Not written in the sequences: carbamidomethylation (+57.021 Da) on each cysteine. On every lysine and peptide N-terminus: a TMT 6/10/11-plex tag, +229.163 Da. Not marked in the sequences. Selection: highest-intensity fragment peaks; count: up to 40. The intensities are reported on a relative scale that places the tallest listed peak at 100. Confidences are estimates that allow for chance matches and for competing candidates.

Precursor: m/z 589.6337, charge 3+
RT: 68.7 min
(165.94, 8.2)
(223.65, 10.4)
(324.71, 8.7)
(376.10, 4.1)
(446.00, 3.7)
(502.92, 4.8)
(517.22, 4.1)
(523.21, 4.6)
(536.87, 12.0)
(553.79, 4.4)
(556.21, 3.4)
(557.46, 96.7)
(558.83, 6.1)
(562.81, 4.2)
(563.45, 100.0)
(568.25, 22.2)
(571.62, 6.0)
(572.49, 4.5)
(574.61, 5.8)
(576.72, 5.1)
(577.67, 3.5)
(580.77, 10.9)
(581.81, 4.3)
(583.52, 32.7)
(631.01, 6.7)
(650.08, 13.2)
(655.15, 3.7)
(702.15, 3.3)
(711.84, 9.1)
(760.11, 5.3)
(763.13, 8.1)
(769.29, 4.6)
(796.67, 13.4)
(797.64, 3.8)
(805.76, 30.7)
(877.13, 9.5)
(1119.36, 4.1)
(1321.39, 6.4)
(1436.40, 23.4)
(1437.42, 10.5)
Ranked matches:
  DGTFLNLESDDRR - 99%
Modifications: only the fixed ones
Chemical formula: C71[13C]4H120N21[15N]O27
Monoisotopic mass: 1765.8798 Da
Precursor error: -0.3 ppm
Share of listed intensity explained: 33%
Bonds covered: 8 of 12
Observed mass: 1765.879 Da
Order not fixed by the main ion series: G2-F4, L7-E8, S9-D10
Explained peaks:
165.94,y2^2+
223.65,y3^2+
324.71,y5^2+
446.00,y3
583.52,precursor-H2O^3+
631.01,y5-NH3
650.08,b4
711.84,y12^2+
760.11,y6-NH3
763.13,b5
796.67,b12^2+
877.13,b6
1119.36,b8
1321.39,b10
1436.40,b11
1437.42,b11 isotope

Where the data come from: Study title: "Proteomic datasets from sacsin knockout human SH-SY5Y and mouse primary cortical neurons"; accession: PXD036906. The sample is from Mus musculus. The digestion used trypsin. Fragmented using CID. Low-resolution MS/MS; allow 0.5 m/z on fragment masses.